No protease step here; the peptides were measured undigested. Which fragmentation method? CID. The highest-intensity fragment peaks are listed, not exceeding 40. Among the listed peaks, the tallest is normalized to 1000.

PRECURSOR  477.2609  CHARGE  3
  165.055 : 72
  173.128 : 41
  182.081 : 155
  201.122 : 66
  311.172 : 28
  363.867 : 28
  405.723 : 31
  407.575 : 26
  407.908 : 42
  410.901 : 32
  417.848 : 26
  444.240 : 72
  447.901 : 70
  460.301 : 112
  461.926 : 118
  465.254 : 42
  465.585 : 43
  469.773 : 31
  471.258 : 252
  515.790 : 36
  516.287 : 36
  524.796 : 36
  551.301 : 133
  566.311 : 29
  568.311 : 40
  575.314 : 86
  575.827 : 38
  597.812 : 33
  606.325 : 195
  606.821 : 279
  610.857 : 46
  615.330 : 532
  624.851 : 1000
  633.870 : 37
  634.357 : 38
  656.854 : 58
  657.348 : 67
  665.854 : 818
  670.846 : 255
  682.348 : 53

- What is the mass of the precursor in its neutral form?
  Applying (m/z − 1.00728) × 3 yields 1428.761 Da.

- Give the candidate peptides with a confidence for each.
  VTQYKKGKDSLY
Confidence: 99%

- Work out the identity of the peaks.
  {"a2": 173.128, "y1": 182.081, "b2": 201.122, "b3-H2O": 311.172, "y7++": 405.723, "y11+++": 444.240, "y8++": 469.773, "parent-H2O+++": 471.258, "b9-H2O++": 515.790, "b9-NH3++": 516.287, "b9++": 524.796, "y9++": 551.301, "b10++": 568.311, "y10-H2O++": 606.325, "y10-NH3++": 606.821, "y10++": 615.330, "b11++": 624.851, "y11-H2O++": 656.854, "y11-NH3++": 657.348, "y11++": 665.854, "y6": 682.348}